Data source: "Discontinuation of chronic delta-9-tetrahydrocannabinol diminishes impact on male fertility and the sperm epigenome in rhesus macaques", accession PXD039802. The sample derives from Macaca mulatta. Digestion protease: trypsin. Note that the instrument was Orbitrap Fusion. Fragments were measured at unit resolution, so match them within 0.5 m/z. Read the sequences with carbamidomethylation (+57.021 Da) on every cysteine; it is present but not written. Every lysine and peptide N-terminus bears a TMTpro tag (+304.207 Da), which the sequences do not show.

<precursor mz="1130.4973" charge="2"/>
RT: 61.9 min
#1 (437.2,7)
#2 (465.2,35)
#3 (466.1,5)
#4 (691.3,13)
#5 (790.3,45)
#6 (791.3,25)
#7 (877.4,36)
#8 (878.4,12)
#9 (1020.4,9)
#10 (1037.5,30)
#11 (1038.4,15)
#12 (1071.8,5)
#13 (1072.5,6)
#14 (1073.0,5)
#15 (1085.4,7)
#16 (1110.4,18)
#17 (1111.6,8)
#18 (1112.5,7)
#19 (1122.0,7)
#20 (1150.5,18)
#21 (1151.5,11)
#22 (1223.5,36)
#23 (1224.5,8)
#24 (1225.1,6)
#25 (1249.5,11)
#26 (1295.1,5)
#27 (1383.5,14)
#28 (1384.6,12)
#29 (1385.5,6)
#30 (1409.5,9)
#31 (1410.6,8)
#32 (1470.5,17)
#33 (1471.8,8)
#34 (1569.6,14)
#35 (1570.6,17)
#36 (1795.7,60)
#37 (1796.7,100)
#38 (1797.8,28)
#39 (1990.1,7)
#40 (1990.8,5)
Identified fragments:
- y7, 790.3
- y8 +S, 877.4
- y9 +C, 1037.5
- y10 +I, 1150.5
- y11 +V, 1249.5
- y12 +C, 1409.5
- y13 +C, 1569.6
- y15 +PE, 1795.7
- b1 +C, 465.2
- b3 +PE, 691.3
- b6 +CCV, 1110.4
- b7 +I, 1223.5
- b8 +C, 1383.5
- b9 +S, 1470.5
- y9-NH3, 1020.4
- a1, 437.2
- b1+i, 466.1
- y7+i, 791.3
- y8+i, 878.4
- y9+i, 1038.4
- b6+i, 1111.6
- y10+i, 1151.5
- b7+i, 1224.5
- b8+i, 1384.6
- y12+i, 1410.6
- y13+i, 1570.6
Peptide call: CPECCVICSPGSYNPR
Certainty: confident, 99%
Formula: C86[13C]7H147N25[15N]2O30S4 | Monoisotopic mass: 2258.9866 Da | Share of listed intensity explained: 71% | Bond coverage: 8 of 15 | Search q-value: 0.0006